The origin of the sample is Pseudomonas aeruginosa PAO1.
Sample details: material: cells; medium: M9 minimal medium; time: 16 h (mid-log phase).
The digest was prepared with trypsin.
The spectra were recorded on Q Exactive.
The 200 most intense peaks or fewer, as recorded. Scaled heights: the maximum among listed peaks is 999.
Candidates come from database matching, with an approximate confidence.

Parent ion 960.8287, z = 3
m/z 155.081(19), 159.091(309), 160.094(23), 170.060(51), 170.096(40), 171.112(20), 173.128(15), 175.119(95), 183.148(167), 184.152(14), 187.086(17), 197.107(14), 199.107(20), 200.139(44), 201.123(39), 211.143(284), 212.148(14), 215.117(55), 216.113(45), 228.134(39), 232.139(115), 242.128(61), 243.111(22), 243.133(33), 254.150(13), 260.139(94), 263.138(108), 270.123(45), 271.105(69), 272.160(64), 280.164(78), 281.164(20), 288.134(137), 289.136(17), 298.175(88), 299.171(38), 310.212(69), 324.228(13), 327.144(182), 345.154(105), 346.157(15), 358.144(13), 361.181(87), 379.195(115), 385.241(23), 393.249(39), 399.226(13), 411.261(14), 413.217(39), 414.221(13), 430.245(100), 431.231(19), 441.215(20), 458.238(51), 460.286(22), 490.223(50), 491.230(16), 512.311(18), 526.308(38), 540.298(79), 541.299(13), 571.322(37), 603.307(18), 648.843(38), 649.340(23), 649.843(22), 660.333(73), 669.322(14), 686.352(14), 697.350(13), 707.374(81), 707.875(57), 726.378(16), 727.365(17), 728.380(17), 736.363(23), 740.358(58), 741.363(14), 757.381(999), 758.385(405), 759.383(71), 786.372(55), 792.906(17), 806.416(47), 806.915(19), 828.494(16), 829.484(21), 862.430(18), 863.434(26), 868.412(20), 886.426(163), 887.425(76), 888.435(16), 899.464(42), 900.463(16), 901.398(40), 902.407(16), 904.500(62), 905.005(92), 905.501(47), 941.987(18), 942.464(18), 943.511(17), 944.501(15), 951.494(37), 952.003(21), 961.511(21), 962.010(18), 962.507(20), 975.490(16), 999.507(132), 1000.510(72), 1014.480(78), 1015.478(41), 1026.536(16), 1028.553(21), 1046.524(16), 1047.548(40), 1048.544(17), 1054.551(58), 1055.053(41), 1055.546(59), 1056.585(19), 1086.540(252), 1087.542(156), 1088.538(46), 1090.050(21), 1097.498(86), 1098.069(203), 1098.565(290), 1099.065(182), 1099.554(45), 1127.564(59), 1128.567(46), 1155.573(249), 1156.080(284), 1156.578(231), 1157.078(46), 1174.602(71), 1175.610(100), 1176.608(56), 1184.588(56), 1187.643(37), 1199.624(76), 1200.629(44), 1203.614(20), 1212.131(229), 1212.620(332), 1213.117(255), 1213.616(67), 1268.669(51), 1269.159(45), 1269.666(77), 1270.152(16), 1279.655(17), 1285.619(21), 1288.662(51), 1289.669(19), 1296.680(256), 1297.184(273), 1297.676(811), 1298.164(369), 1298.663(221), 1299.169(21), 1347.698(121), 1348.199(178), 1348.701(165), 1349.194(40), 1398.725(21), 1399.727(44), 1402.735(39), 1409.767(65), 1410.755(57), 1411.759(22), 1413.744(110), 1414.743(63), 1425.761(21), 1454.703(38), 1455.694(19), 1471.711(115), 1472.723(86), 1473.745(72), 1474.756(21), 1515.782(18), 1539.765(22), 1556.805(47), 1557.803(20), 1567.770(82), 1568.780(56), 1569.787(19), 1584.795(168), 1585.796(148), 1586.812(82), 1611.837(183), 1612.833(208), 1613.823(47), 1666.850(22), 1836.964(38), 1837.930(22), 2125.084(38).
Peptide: WTGLLDSGQDRIELPLSLEPGLEEGR - 99%
Elemental formula: C126H202N34O43
Theoretical neutral mass: 2879.4665 Da
Precursor error: -0.8 ppm
Cleavages seen: 21 of 25
Protein's organism: Pseudomonas aeruginosa
Precursor neutral mass: 2879.464 Da
Residues whose order the peaks leave open: G8-D10, R11-E13
Fragment ions:
757.38  y7
758.39  y7 isotope
159.09  Imm-W
1098.57  y20++ isotope
211.14  int. LP
1156.08  y21++ isotope
1296.68  y12
1086.54  y10
1155.57  y21++
1156.58  y21++ 2nd isotope
1212.13  y22++
1098.07  y20++
1099.07  y20++ 2nd isotope
327.14  b3-H2O
1348.20  y25++ isotope
1584.80  b14
183.15  int. LP-CO
1348.70  y25++ 2nd isotope
886.43  y8
1087.54  y10 isotope
1585.80  b14 isotope
288.13  b2
999.51  y9
1347.70  y25++
379.20  y7++
1471.71  b13
232.14  y2
345.15  b3
430.25  a4
175.12  y1
260.14  a2
905.01  y16++ isotope
298.18  int. PLS
361.18  y3
1472.72  b13 isotope
1586.81  b14 2nd isotope
1567.77  b14-NH3
280.16  int. PLS-H2O
887.43  y8 isotope
1199.62  y11
660.33  y6
1000.51  y9 isotope
759.38  y7 2nd isotope
1409.77  y13
272.16  int. TGL
904.50  y16++
1055.55  y19++ 2nd isotope
740.36  y7-NH3
1054.55  y19++
1568.78  b14-NH3 isotope
215.12  y2-NH3
458.24  b4
1288.66  y24-NH3++
1268.67  y23++
490.22  y4
1556.81  a14
905.50  y16++ 2nd isotope
1157.08  y21++ 3rd isotope
1088.54  y10 2nd isotope
270.12  b2-H2O
1200.63  y11 isotope
1055.05  y19++ isotope
1349.19  y25++ 3rd isotope
201.12  int. LS
648.84  y12++
1454.70  b13-NH3
571.32  b5
243.13  int. IE
385.24  int. TGLL
649.34  y12++ isotope
160.09  Imm-W isotope
736.36  b13++
649.84  y12++ 2nd isotope
868.41  y8-H2O
1557.80  a14 isotope
171.11  int. GL
1203.61  y22-NH3++
1569.79  b14-NH3 2nd isotope
155.08  int. PG
1455.69  b13-NH3 isotope
603.31  y5
792.91  b14++
727.37  b13-H2O++
289.14  b2 isotope
1279.66  y12-NH3
888.44  y8 2nd isotope
491.23  y4 isotope
346.16  b3 isotope
173.13  int. LS-CO
212.15  int. LP isotope
411.26  int. LPLS
686.35  b6
741.36  y7-NH3 isotope
184.15  int. LP-CO isotope
324.23  int. LPL
399.23  int. GLLD
254.15  int. TGL-H2O